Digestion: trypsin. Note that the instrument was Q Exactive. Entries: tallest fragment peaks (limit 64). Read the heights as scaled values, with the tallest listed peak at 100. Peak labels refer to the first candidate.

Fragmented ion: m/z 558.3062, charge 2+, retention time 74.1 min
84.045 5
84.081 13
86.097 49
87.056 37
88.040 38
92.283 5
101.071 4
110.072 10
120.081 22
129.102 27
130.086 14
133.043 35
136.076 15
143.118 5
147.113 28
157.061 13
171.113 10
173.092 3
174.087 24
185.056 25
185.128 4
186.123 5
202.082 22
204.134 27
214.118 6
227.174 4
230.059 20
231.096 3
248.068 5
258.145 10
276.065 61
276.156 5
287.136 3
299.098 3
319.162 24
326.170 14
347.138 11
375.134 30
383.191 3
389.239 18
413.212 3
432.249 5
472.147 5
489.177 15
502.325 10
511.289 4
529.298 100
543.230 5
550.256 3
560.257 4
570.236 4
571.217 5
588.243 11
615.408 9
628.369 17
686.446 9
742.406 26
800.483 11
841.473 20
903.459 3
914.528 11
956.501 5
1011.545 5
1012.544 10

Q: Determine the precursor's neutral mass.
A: 1114.598 Da, i.e. (m/z − 1.00728) × 2.

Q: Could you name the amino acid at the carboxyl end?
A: That is lysine (K).

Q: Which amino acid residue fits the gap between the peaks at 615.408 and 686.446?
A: The gap amounts to 71.038; the matching residue is alanine (A) at residue mass 71.037.

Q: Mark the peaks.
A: y1 +K 147.113, y2 +E 276.156, y3 +L 389.239, y4 +I 502.325, y5 +L 615.408, y6 +A 686.446, y7 +N 800.483, y8 +N 914.528, b2 +NS 202.082, y1-H2O 129.102, y1-NH3 130.086, y2-H2O 258.145, b2-NH3 185.056, b3-NH3 299.098, a1 87.056, a2 174.087, internal-NNAL 413.212, E-H2O immonium 84.045, K-NH3 immonium 84.081, L/I immonium 86.097

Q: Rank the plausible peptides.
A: NSNNALILEK (prob. 0.99)
Probably co-isolated: C[Carbamidomethyl]DVNVPLDGK (2+, m/z 558.77): y2 204.134, b2 276.065, y3 319.162, b3 375.134, b4 489.177, y5 529.298, b5 588.243, y6 628.369, y7 742.406, y8 841.473, y9 956.501